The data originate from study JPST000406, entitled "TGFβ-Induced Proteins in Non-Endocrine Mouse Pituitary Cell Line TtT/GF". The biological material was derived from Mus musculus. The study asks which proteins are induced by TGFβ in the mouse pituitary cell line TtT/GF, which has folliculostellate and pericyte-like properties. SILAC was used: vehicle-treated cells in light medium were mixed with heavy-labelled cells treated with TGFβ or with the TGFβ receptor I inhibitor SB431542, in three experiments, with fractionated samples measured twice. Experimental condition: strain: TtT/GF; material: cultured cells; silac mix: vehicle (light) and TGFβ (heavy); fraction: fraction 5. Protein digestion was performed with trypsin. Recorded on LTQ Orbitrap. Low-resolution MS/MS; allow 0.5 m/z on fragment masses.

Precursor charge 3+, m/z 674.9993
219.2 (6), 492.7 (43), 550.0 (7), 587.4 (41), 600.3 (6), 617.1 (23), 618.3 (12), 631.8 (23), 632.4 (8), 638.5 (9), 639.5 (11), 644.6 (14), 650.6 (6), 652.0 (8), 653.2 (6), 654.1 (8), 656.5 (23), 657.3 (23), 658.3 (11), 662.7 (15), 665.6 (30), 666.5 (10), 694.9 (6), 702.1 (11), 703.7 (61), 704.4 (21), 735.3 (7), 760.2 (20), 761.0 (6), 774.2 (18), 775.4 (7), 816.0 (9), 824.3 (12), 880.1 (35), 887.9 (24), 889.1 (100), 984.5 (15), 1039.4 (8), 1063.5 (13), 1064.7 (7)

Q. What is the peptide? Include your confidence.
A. {"FVEQLGSYDPLPNSHGEK(+6)": "99%"}

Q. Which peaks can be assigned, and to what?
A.
774.2	y7
984.5	y9
492.7	y9^2
631.8	y11^2
703.7	y13^2
760.2	y14^2
824.3	y15^2
889.1	y16^2
617.1	b5
1039.4	b9
694.9	y13-18^2
880.1	y16-18^2
600.3	b5-17
219.2	a2
618.3	b5 isotope
775.4	y7 isotope